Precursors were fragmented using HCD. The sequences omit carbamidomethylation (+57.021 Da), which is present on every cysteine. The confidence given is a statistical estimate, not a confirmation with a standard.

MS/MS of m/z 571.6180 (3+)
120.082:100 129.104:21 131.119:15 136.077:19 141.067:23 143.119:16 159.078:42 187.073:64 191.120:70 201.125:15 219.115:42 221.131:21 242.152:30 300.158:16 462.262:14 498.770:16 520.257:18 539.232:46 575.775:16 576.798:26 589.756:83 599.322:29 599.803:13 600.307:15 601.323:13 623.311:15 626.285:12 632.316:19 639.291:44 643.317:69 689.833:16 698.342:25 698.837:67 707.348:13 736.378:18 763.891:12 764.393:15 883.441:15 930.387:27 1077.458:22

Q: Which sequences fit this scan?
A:
1) GELQSSDLFHHSKLD [0.99]

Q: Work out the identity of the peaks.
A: imm(F) 120.082, a2 159.078, b2 187.073, LQ internal 242.152, b3 300.158, y4 462.262, y8++ 498.770, y5 599.322, y10++ 599.803, y10++ 13C 600.307, y11++ 643.317, y12-H2O++ 698.342, y12-NH3++ 698.837, y12++ 707.348, y6 736.378, y13++ 763.891, y13++ 13C 764.393, y7 883.441

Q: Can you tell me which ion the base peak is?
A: m/z 120.082, ion imm(F), the immonium ion of phenylalanine.